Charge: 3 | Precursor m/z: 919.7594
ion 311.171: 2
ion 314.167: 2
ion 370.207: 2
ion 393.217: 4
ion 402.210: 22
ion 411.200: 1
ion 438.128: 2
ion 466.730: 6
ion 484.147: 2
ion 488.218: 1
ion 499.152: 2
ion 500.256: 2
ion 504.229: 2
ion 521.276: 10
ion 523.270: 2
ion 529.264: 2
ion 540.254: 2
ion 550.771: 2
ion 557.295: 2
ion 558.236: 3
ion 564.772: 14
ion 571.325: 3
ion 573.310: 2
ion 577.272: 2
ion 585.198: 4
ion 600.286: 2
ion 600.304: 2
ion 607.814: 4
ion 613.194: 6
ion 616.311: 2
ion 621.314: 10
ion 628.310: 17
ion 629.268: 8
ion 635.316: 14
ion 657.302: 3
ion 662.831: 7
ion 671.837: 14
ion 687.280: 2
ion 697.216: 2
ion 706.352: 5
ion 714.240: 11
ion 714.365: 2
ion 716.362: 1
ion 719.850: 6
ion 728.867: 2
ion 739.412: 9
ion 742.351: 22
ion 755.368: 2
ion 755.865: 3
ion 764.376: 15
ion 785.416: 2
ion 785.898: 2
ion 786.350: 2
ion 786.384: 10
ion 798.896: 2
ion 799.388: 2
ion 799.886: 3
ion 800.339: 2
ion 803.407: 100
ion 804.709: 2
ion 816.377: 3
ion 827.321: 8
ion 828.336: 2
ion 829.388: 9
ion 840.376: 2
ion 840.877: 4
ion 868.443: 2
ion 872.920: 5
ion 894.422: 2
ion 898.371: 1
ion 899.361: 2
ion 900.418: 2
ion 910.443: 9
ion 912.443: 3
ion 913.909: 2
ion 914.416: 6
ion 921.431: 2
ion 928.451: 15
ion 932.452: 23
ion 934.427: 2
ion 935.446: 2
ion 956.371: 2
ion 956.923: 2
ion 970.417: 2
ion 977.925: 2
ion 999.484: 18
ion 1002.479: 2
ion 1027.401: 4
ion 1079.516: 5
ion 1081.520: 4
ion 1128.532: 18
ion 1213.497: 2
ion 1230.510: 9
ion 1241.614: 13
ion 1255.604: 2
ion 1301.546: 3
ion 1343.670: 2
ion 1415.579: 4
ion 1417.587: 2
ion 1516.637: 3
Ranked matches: {"AYHEQLSVAEITNAC[Trioxidation]FEPANQM[Oxidation]VK": "probable"}
Calculated monoisotopic mass: 2756.2422 Da
Bonds covered: 17 of 23
Precursor neutral mass: 2756.256 Da
Stretches of unproven order: A1-Q5, M22-K24
Ion assignments:
m/z 393.217: y3
m/z 521.276: y4
m/z 635.316: y5
m/z 706.352: y6
m/z 803.407: y7
m/z 402.210: y7^2+
m/z 932.452: y8
m/z 466.730: y8^2+
m/z 1079.516: y9
m/z 540.254: y9^2+
m/z 1230.510: y10
m/z 1301.546: y11
m/z 1415.579: y12
m/z 1516.637: y13
m/z 629.268: b5
m/z 742.351: b6
m/z 829.388: b7
m/z 928.451: b8
m/z 999.484: b9
m/z 500.256: b9^2+
m/z 1128.532: b10
m/z 564.772: b10^2+
m/z 1241.614: b11
m/z 621.314: b11^2+
m/z 671.837: b12^2+
m/z 728.867: b13^2+
m/z 764.376: b14^2+
m/z 977.925: b17^2+
m/z 739.412: y7-CH4SO
m/z 786.384: y7-NH3
m/z 370.207: y7-CH4SO^2+
m/z 1213.497: y10-NH3
m/z 910.443: b8-H2O
m/z 662.831: b12-H2O^2+
m/z 719.850: b13-H2O^2+
m/z 755.368: b14-H2O^2+
m/z 755.865: b14-NH3^2+
m/z 411.200: int. PANQ
m/z 438.128: int. TNAC[Trioxidation]
m/z 484.147: int. NAC[Trioxidation]F
m/z 499.152: int. AC[Trioxidation]FE
m/z 558.236: int. PANQM[Oxidation]
m/z 657.302: int. PANQM[Oxidation]V

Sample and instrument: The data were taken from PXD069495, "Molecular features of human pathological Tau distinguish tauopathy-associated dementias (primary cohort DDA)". Organism: Homo sapiens. Peptides were generated by digestion with trypsin. Measured on timsTOF Pro.